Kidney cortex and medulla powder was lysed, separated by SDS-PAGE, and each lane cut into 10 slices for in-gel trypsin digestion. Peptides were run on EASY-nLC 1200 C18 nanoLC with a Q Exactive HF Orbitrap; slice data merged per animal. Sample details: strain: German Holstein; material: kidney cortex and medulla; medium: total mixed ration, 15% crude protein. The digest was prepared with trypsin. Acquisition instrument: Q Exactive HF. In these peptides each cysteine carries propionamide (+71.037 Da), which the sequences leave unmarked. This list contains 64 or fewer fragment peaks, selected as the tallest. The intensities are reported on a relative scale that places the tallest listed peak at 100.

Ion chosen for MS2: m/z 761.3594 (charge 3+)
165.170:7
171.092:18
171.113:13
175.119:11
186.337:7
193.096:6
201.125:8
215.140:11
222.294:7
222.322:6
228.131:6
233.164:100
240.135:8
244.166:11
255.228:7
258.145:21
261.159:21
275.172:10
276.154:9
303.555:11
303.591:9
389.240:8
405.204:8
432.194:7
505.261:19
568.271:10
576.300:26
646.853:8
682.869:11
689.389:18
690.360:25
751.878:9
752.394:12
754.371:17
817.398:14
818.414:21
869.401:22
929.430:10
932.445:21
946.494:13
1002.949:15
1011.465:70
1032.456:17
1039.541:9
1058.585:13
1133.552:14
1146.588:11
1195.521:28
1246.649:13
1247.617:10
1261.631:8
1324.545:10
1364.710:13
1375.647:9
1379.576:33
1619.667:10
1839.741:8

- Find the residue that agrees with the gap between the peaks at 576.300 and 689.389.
  The gap is 113.089, which matches leucine or isoleucine (L/I), residue mass 113.084.

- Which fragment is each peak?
  275.172 y2 +QK
505.261 y4 +TE
576.300 y5 +A
689.389 y6 +L
818.414 y7 +E
946.494 y8 +Q
1146.588 y10 +SL
1261.631 y11 +D
817.398 y14²⁺ +EDK
1011.465 y18²⁺
261.159 b2 +FL
258.145 y2-NH3
1002.949 y18-NH3²⁺
233.164 a2
171.113 int LG
201.125 int SL

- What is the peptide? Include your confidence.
  FLGSDEEDKDSLQELATEQK
Match confidence: very high, 99%

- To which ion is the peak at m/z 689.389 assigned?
  m/z 689.389 is identified as y6, representing the last 6 residues (LATEQK), charge 1+.